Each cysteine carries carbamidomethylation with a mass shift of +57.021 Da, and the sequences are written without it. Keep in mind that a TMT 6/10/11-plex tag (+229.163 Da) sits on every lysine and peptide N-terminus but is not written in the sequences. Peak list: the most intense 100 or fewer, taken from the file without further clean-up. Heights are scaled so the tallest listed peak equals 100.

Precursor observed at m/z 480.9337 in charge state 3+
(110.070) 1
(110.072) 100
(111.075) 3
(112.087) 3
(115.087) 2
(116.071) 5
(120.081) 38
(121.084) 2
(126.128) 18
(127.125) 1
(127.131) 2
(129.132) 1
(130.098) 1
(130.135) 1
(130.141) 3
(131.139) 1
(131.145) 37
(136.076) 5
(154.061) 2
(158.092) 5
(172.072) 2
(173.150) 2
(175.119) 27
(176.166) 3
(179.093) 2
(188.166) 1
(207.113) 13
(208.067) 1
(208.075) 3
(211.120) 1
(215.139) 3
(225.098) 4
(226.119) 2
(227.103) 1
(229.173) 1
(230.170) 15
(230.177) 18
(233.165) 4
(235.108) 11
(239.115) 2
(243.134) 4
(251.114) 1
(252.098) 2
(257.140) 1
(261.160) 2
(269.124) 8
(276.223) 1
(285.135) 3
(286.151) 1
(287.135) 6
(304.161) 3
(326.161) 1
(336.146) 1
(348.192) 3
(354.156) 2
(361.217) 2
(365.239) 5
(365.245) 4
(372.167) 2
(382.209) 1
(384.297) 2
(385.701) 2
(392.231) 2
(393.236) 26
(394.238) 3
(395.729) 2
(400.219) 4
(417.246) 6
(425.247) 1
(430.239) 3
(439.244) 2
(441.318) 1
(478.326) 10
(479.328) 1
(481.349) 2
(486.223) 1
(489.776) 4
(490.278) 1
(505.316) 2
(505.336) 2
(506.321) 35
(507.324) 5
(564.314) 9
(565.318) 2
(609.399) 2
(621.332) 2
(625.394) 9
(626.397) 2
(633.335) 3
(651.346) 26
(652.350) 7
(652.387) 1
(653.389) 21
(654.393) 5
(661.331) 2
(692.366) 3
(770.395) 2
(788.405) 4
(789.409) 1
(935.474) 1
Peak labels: [(110.072, "Imm-H"), (120.081, "Imm-F"), (131.145, "tag reporter"), (506.321, "b_2"), (175.119, "y_1"), (651.346, "y_5"), (393.236, "b_1"), (653.389, "b_3"), (126.128, "tag reporter"), (230.170, "cleaved tag"), (207.113, "SF-28 internal"), (235.108, "SF internal"), (478.326, "a_2"), (625.394, "a_3"), (564.314, "y_4"), (652.350, "y_5 13C"), (287.135, "y_2-17"), (417.246, "y_3"), (158.092, "y_1-17"), (654.393, "b_3 13C"), (365.239, "a_1"), (507.324, "b_2 13C"), (136.076, "Imm-Y"), (233.165, "IF-28 internal"), (400.219, "y_3-17"), (243.134, "IE internal"), (788.405, "y_6"), (225.098, "HS internal"), (111.075, "Imm-H 13C"), (130.141, "tag reporter"), (304.161, "y_2"), (285.135, "FH internal"), (430.239, "b_5-18^2+"), (394.238, "b_1 13C"), (633.335, "y_5-18"), (348.192, "SFI internal"), (112.087, "Imm-R-17"), (215.139, "IE-28 internal"), (770.395, "y_6-18"), (439.244, "b_5^2+"), (385.701, "y_6-18^2+"), (565.318, "y_4 13C"), (395.729, "b_4^2+"), (626.397, "a_3 13C"), (127.131, "tag reporter"), (354.156, "FHS-18 internal"), (261.160, "IF internal"), (121.084, "Imm-F 13C"), (372.167, "FHS internal"), (131.139, "tag reporter"), (479.328, "a_2 13C"), (935.474, "y_7"), (789.409, "y_6 13C"), (127.125, "tag reporter"), (129.132, "tag reporter"), (257.140, "FH-28 internal"), (286.151, "y_2-18"), (130.135, "tag reporter")]
Sequence: YIFHSFIER
Estimated confidence: confident, 99%
Alternatives: none found
Share of listed intensity explained: 83%
Cleavages seen: 8 of 8
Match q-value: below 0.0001
Order taken from the database: none

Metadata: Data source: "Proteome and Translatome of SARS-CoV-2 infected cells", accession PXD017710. Origin (species): Homo sapiens. Conditions of this sample: run type: fraction series; material: cells; fraction: 7. Protease for the digest: trypsin. Spectra were recorded on Q Exactive HF using HCD fragmentation.